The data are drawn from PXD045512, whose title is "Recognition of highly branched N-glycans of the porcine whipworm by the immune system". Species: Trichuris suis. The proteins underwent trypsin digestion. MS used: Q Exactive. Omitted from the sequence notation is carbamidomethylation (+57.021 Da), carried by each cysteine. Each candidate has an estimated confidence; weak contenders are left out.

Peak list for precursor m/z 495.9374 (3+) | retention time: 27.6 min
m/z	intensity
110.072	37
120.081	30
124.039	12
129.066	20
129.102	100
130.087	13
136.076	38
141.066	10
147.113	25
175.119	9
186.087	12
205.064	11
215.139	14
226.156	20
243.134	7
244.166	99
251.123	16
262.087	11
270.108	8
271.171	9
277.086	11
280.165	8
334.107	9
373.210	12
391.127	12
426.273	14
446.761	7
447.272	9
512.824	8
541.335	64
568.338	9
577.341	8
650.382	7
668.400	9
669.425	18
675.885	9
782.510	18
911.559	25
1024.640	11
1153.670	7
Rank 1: AGGM(ox)EIELKPSLPK
Conf.: 99%
Close rivals: none
Modified residues: oxidation on M4
Calculated monoisotopic mass: 1484.7909 Da
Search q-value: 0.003
Precursor neutral mass: 1484.790 Da
Order taken from the database: A1-G2, P10-L12
Ions assigned: 129.066 -> b2 | 129.102 -> y1-H2O | 130.087 -> y1-NH3 | 147.113 -> y1 | 186.087 -> b3 | 205.064 -> internal GM(ox) | 215.139 -> internal EI-CO | 226.156 -> y2-H2O | 243.134 -> internal EI | 244.166 -> y2 | 262.087 -> internal GGM(ox) | 271.171 -> y5++ | 277.086 -> internal M(ox)E | 334.107 -> internal GM(ox)E | 391.127 -> internal GGM(ox)E | 426.273 -> y4-H2O | 447.272 -> y8-H2O++ | 512.824 -> y9++ | 541.335 -> y5 | 568.338 -> y10-H2O++ | 577.341 -> y10++ | 669.425 -> y6 | 782.510 -> y7 | 911.559 -> y8 | 1024.640 -> y9 | 1153.670 -> y10